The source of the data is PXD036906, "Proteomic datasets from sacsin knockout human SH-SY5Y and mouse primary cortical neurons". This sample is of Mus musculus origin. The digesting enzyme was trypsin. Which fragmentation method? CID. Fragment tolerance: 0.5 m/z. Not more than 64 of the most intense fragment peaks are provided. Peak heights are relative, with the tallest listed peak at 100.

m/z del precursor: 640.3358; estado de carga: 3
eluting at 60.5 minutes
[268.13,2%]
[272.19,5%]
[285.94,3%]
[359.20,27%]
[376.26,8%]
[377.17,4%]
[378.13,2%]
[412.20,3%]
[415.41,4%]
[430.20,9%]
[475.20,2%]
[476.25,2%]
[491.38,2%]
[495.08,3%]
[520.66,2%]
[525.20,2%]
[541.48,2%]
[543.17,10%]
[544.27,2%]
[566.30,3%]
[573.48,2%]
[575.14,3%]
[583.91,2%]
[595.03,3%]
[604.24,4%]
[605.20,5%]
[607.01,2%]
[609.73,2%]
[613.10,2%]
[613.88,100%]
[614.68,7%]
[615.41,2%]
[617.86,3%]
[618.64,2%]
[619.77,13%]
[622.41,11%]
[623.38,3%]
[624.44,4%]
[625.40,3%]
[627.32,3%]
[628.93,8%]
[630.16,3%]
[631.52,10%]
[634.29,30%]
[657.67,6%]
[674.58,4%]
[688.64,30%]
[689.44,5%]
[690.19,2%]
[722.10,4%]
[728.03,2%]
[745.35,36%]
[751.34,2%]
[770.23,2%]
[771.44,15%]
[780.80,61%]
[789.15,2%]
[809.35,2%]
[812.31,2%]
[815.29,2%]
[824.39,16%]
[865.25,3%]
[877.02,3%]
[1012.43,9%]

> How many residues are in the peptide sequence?
15 residues.

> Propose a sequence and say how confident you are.
[TMT6plex]-IVMGEETC[Carbamidomethyl]QVIASPR
Reliability: high, 99%

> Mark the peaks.
mz,ion
780.80,b(12)++
745.35,b(11)++
634.29,precursor-H2O+++
688.64,b(10)++
359.20,y(3)
824.39,b(13)++
543.17,y(5)
430.20,y(4)
624.44,y(6)-H2O
412.20,y(4)-H2O
544.27,y(5) isotope

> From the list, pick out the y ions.
y3, y4 and y5.